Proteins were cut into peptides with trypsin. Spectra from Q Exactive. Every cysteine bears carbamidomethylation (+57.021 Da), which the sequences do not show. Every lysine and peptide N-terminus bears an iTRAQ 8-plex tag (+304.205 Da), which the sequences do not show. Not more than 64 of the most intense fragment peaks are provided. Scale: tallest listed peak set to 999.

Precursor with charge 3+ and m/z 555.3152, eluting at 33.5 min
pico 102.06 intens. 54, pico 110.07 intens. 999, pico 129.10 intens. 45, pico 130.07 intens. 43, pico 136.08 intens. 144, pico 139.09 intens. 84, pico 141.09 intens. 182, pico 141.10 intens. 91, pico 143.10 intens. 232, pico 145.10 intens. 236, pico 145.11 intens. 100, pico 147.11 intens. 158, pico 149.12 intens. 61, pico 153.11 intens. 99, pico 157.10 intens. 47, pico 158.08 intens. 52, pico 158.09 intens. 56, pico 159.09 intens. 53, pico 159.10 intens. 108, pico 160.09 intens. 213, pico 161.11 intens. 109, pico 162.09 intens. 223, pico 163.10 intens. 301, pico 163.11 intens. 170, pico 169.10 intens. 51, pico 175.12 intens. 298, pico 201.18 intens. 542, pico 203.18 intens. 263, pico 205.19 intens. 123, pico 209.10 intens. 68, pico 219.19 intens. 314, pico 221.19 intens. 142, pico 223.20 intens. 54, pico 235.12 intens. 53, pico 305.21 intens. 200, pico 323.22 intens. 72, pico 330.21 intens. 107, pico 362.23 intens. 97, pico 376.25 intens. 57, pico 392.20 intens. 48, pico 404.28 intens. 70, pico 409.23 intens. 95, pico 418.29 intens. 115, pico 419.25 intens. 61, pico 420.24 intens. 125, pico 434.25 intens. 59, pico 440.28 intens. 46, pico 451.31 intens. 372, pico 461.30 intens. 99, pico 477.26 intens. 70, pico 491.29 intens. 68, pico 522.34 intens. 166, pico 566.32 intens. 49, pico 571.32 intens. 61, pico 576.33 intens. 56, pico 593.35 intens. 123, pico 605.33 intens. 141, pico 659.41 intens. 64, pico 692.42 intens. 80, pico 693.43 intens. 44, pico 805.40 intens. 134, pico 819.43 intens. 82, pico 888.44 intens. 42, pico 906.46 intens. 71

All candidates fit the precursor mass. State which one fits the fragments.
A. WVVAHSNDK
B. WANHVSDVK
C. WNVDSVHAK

Choice C, WNVDSVHAK.

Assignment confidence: firm, 99%
Fragment annotation: 110.07 = imm H, 451.31 = y(1), 305.21 = cleaved tag, 605.33 = b(2), 330.21 = y(3)^2, 819.43 = b(4), 906.46 = b(5), 491.29 = b(1), 659.41 = y(3), 159.09 = imm W, 888.44 = b(5)-H2O